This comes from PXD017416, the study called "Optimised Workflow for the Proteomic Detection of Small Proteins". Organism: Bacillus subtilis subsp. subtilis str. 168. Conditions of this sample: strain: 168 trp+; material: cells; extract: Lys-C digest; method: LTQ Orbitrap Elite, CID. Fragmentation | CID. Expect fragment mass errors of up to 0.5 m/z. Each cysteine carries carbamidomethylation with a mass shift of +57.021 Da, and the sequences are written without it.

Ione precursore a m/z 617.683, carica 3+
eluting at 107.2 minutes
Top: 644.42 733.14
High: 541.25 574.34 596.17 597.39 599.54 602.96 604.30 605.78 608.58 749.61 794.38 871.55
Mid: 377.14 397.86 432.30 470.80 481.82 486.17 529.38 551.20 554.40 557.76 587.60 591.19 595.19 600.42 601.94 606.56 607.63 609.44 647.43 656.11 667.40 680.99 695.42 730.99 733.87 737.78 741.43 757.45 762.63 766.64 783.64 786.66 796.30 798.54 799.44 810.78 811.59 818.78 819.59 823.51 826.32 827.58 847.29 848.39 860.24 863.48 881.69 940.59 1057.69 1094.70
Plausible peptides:
- (+43.01)-KGVNVPGVSVNLPGITEK, probability 0.40
- K(+43.01)GVNVPGVSVNLPGITEK, probability 0.30
Same sequence; the site is what is uncertain.
Neutral mass: 1850.027 Da
Matched peaks, taking the likeliest candidate:
644.42 y6
604.30 b12²⁺
871.55 y8
541.25 b5
794.38 b8
695.42 b7
481.82 b10-H2O²⁺
397.86 b8²⁺
863.48 b9-H2O
607.63 y12²⁺
656.11 y13²⁺
757.45 y7
432.30 b9-H2O²⁺
377.14 y3
1057.69 y10
529.38 y10²⁺ or y5-H2O
667.40 a7
762.63 y15²⁺
1094.70 b11